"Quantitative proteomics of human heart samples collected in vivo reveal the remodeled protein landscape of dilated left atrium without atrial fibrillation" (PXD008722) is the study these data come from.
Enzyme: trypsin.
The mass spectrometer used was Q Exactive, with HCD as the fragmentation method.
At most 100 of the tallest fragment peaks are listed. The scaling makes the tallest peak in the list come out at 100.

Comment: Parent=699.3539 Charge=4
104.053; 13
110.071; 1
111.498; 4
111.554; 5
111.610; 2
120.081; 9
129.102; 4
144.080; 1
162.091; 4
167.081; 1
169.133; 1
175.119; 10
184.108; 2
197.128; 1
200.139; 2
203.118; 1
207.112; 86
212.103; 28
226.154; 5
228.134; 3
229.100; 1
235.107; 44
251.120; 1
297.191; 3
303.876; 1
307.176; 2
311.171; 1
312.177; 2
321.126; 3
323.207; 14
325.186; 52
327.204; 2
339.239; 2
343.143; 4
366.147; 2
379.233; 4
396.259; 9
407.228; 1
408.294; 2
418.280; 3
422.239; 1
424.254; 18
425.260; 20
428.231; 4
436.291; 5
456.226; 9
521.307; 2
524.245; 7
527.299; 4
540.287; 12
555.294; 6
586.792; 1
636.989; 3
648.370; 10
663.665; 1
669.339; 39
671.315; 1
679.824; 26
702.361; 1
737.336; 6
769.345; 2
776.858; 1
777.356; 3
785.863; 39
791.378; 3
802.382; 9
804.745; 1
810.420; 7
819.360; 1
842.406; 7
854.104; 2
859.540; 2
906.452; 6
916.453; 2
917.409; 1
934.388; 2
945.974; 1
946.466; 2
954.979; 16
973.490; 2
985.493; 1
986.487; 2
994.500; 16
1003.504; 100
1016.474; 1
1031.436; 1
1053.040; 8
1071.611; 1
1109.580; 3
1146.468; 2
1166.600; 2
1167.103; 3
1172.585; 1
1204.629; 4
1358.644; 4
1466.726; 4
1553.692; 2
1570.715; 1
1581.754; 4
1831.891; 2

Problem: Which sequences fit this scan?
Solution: SFMPNLVPPKIPDGERVDFDDIHR
Confidence: very high, 99%
Other possibilities: none

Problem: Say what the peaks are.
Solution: 104.053 -> M immonium; 110.071 -> H immonium; 120.081 -> F immonium; 169.133 -> int. VP-CO; 175.119 -> y1; 184.108 -> int. PN-CO; 197.128 -> int. VP; 200.139 -> int. NL-CO; 207.112 -> a2; 212.103 -> int. PN; 226.154 -> int. PK; 228.134 -> int. NL; 229.100 -> int. MP; 235.107 -> b2; 312.177 -> y2; 323.207 -> int. PPK; 325.186 -> int. PNL; 327.204 -> int. NLV; 339.239 -> int. PKI; 343.143 -> int. MPN; 366.147 -> b3; 424.254 -> int. PNLV; 425.260 -> y3; 436.291 -> int. PPKI; 456.226 -> int. MPNL; 521.307 -> int. PNLVP; 524.245 -> y13^3+; 540.287 -> y4; 586.792 -> y9^2+; 636.989 -> y16^3+; 648.370 -> int. PPKIPD; 669.339 -> y17^3+; 671.315 -> y11-NH3^2+; 679.824 -> y11^2+; 702.361 -> y18^3+; 737.336 -> y12^2+; 776.858 -> y13-H2O^2+; 777.356 -> y13-NH3^2+; 785.863 -> y13^2+; 802.382 -> y6; 810.420 -> y21^3+; 842.406 -> y14^2+; 854.104 -> y22^3+; 906.452 -> y15^2+; 917.409 -> y7; 945.974 -> y16-H2O^2+; 946.466 -> y16-NH3^2+; 954.979 -> y16^2+; 994.500 -> y17-H2O^2+; 1003.504 -> y17^2+; 1016.474 -> y8; 1053.040 -> y18^2+; 1109.580 -> y19^2+; 1166.600 -> y20^2+; 1167.103 -> y20^2+ M+1; 1172.585 -> y9; 1358.644 -> y11; 1553.692 -> y13-NH3; 1570.715 -> y13

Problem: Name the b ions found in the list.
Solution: b2 and b3.

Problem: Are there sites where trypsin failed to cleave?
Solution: 2 skipped, after K10 and R16.

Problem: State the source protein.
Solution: Troponin T, cardiac muscle (TNNT2, P45379), residues 79 to 102.

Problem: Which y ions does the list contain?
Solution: y1, y2, y3, y4, y6, y7, y8, y9, y11, y12, y13, y14, y15, y16, y17, y18, y19, y20, y21 and y22.